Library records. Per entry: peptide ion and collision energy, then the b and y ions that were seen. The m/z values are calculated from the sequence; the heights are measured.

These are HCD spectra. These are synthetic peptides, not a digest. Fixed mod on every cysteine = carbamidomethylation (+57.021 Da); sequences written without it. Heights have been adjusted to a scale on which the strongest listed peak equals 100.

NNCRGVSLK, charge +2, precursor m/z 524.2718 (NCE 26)
- m/z 147.113; rel_int 60; label y1
- m/z 229.093; rel_int 7; label b2
- m/z 260.197; rel_int 24; label y2
- m/z 347.229; rel_int 26; label y3
- m/z 394.677; rel_int 12; label b7²⁺
- m/z 410.229; rel_int 2; label y7²⁺
- m/z 451.219; rel_int 3; label b8²⁺
- m/z 467.250; rel_int 22; label y8²⁺
- m/z 503.319; rel_int 3; label y5
- m/z 545.225; rel_int 3; label b4
- m/z 659.420; rel_int 3; label y6
- m/z 701.315; rel_int 31; label b6
- m/z 788.347; rel_int 49; label b7
- m/z 819.451; rel_int 16; label y7
- m/z 901.431; rel_int 100; label b8

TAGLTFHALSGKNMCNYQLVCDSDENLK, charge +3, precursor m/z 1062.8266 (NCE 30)
- m/z 147.113; rel_int 42; label y1
- m/z 173.092; rel_int 21; label b2
- m/z 230.114; rel_int 59; label b3
- m/z 260.197; rel_int 25; label y2
- m/z 343.198; rel_int 15; label b4
- m/z 374.240; rel_int 39; label y3
- m/z 503.282; rel_int 39; label y4
- m/z 618.309; rel_int 21; label y5
- m/z 705.341; rel_int 45; label y6
- m/z 728.373; rel_int 28; label b7
- m/z 799.410; rel_int 37; label b8
- m/z 820.368; rel_int 30; label y7
- m/z 912.494; rel_int 45; label b9
- m/z 980.399; rel_int 100; label y8
- m/z 999.526; rel_int 28; label b10
- m/z 1054.506; rel_int 13; label b19²⁺
- m/z 1079.467; rel_int 83; label y9
- m/z 1184.642; rel_int 15; label b12
- m/z 1192.551; rel_int 51; label y10
- m/z 1194.535; rel_int 36; label y20²⁺
- m/z 1320.610; rel_int 19; label y11

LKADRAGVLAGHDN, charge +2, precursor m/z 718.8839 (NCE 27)
- m/z 133.061; rel_int 2; label y1
- m/z 242.186; rel_int 6; label b2
- m/z 248.088; rel_int 3; label y2
- m/z 385.147; rel_int 15; label y3
- m/z 428.250; rel_int 6; label b4
- m/z 442.168; rel_int 22; label y4
- m/z 505.262; rel_int 3; label y10²⁺
- m/z 513.205; rel_int 20; label y5
- m/z 595.344; rel_int 43; label b12²⁺
- m/z 598.294; rel_int 14; label y12²⁺
- m/z 626.289; rel_int 13; label y6
- m/z 652.857; rel_int 100; label b13²⁺
- m/z 655.389; rel_int 3; label b6
- m/z 811.478; rel_int 15; label b8
- m/z 853.416; rel_int 3; label y9
- m/z 924.562; rel_int 19; label b9
- m/z 995.600; rel_int 26; label b10
- m/z 1009.517; rel_int 8; label y10
- m/z 1052.621; rel_int 21; label b11
- m/z 1124.544; rel_int 10; label y11
- m/z 1195.581; rel_int 10; label y12

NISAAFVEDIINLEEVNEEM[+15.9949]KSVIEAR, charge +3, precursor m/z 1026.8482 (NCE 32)
- m/z 175.119; rel_int 66; label y1
- m/z 228.134; rel_int 88; label b2
- m/z 246.156; rel_int 96; label y2
- m/z 315.166; rel_int 35; label b3
- m/z 375.199; rel_int 100; label y3
- m/z 386.203; rel_int 15; label b4
- m/z 488.283; rel_int 90; label y4
- m/z 604.303; rel_int 38; label y10²⁺
- m/z 604.309; rel_int 38; label b6
- m/z 674.383; rel_int 97; label y6
- m/z 703.377; rel_int 24; label b7
- m/z 802.478; rel_int 36; label y7
- m/z 949.514; rel_int 26; label y8
- m/z 1066.549; rel_int 10; label y18²⁺
- m/z 1078.556; rel_int 23; label y9
- m/z 1173.615; rel_int 15; label b11
- m/z 1188.584; rel_int 78; label y20²⁺
- m/z 1207.599; rel_int 15; label y10
- m/z 1287.658; rel_int 9; label b12
- m/z 1321.642; rel_int 30; label y11

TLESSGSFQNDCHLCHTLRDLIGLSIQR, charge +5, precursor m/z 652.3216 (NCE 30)
- m/z 175.119; rel_int 11; label y1
- m/z 215.139; rel_int 100; label b2
- m/z 252.150; rel_int 2; label y4²⁺
- m/z 303.178; rel_int 9; label y2
- m/z 344.182; rel_int 13; label b3
- m/z 416.262; rel_int 8; label y3
- m/z 431.214; rel_int 3; label b4
- m/z 503.294; rel_int 25; label y4
- m/z 585.851; rel_int 2; label y10²⁺
- m/z 642.393; rel_int 3; label y11²⁺
- m/z 644.691; rel_int 5; label y16³⁺
- m/z 662.299; rel_int 4; label b7
- m/z 673.399; rel_int 18; label y6
- m/z 692.917; rel_int 7; label y12²⁺
- m/z 698.035; rel_int 20; label y17³⁺
- m/z 736.377; rel_int 20; label y18³⁺
- m/z 761.447; rel_int 11; label y13²⁺
- m/z 774.392; rel_int 75; label y19³⁺
- m/z 817.078; rel_int 41; label y20³⁺
- m/z 841.462; rel_int 13; label y14²⁺
- m/z 866.101; rel_int 41; label y21³⁺
- m/z 895.111; rel_int 18; label y22³⁺
- m/z 898.004; rel_int 5; label y15²⁺
- m/z 914.118; rel_int 27; label y23³⁺
- m/z 943.129; rel_int 24; label y24³⁺
- m/z 972.140; rel_int 7; label y25³⁺
- m/z 1161.084; rel_int 5; label y19²⁺

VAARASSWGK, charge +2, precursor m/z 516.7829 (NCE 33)
- m/z 147.113; rel_int 84; label y1
- m/z 171.113; rel_int 27; label b2
- m/z 204.134; rel_int 100; label y2
- m/z 390.214; rel_int 19; label y3
- m/z 398.251; rel_int 13; label b4
- m/z 431.730; rel_int 10; label y8²⁺
- m/z 443.730; rel_int 11; label b9²⁺
- m/z 467.249; rel_int 66; label y9²⁺
- m/z 469.288; rel_int 10; label b5
- m/z 477.246; rel_int 11; label y4
- m/z 556.320; rel_int 11; label b6
- m/z 564.278; rel_int 8; label y5
- m/z 635.315; rel_int 13; label y6
- m/z 643.352; rel_int 40; label b7
- m/z 829.432; rel_int 65; label b8
- m/z 862.453; rel_int 47; label y8
- m/z 886.453; rel_int 70; label b9
- m/z 933.490; rel_int 50; label y9

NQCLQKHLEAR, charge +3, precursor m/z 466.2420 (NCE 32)
- m/z 175.119; rel_int 11; label y1
- m/z 243.109; rel_int 18; label b2
- m/z 244.645; rel_int 2; label y4²⁺
- m/z 246.156; rel_int 47; label y2
- m/z 313.174; rel_int 32; label y5²⁺
- m/z 375.199; rel_int 32; label y3
- m/z 377.222; rel_int 10; label y6²⁺
- m/z 403.139; rel_int 6; label b3
- m/z 441.251; rel_int 9; label y7²⁺
- m/z 455.222; rel_int 15; label b7²⁺
- m/z 488.283; rel_int 59; label y4
- m/z 497.793; rel_int 31; label y8²⁺
- m/z 516.224; rel_int 1; label b4
- m/z 577.809; rel_int 100; label y9²⁺
- m/z 625.342; rel_int 68; label y5
- m/z 641.838; rel_int 8; label y10²⁺
- m/z 753.437; rel_int 23; label y6
- m/z 881.495; rel_int 14; label y7
- m/z 994.579; rel_int 2; label y8